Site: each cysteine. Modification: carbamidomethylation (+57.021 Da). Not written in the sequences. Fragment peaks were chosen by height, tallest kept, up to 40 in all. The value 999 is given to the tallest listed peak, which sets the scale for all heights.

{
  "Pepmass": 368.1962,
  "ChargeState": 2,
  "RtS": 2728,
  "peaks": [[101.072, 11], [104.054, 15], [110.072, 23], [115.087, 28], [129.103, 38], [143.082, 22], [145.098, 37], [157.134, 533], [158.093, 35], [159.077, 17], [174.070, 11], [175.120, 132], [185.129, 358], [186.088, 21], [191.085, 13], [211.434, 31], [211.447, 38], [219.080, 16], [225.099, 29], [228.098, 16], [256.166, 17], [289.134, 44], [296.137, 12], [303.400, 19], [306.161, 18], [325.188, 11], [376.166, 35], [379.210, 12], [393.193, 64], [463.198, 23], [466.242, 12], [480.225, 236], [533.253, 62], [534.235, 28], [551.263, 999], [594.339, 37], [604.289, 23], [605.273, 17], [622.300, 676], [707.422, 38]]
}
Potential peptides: {"LAASSMR": 0.99}
Modified residues: none | Theoretical neutral mass: 734.3745 Da | Matched intensity: 90% | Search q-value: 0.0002 | Protein match: FI06485p (CG7090, Q8IRN0) | Observed mass: 734.378 Da
Identified fragments: 104.054: imm. M | 115.087: internal-AA-CO | 143.082: internal-AA | 157.134: a2 | 158.093: y1-NH3 | 159.077: internal-AS | 175.120: y1 | 185.129: b2 | 191.085: internal-SM-CO | 219.080: internal-SM | 256.166: b3 | 289.134: y2-NH3 | 306.161: y2 | 325.188: b4-H2O | 376.166: y3-NH3 | 393.193: y3 | 463.198: y4-NH3 | 480.225: y4 | 533.253: y5-H2O | 534.235: y5-NH3 | 551.263: y5 | 604.289: y6-H2O | 605.273: y6-NH3 | 622.300: y6

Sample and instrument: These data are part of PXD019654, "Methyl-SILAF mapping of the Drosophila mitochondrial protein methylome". Derived from Drosophila melanogaster. Proteolysis: trypsin. Which fragmentation method? HCD.